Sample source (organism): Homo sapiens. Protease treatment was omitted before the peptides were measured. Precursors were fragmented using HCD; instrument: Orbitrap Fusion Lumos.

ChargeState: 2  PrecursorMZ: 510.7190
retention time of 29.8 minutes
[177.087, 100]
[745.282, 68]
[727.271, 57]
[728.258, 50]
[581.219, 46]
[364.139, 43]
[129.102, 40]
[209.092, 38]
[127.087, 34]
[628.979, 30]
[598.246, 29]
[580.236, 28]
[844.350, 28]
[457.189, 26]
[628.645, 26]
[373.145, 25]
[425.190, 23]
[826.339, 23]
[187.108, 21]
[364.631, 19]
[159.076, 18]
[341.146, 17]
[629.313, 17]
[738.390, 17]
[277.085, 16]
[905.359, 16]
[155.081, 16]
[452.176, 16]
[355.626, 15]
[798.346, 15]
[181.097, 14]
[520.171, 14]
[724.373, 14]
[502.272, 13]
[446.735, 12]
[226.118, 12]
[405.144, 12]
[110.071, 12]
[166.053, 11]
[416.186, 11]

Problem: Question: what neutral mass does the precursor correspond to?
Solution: A neutral mass of 1019.423 Da follows from (m/z − 1.00728) × 2.

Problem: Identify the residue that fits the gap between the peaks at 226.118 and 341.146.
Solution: For a gap of 115.028, the match is aspartate (D), with residue mass 115.027.

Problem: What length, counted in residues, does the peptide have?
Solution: It contains 9 residues.

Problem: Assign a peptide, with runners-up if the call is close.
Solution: QPDQEM[+15.9949]VSA
Assignment confidence: 0.99

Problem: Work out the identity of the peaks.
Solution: 177.087 is y2, 745.282 is b6, 727.271 is b6-H2O, 728.258 is b6-NH3, 581.219 is b5-NH3, 209.092 is b2-NH3, 598.246 is b5, 580.236 is b5-H2O, 844.350 is b7, 826.339 is b7-H2O, 187.108 is internal VS, 159.076 is y2-H2O, 341.146 is b3, 277.085 is internal EM[+15.9949], 452.176 is b4-NH3, 520.171 is internal DQEM[+15.9949], 226.118 is b2, 405.144 is internal QEM[+15.9949]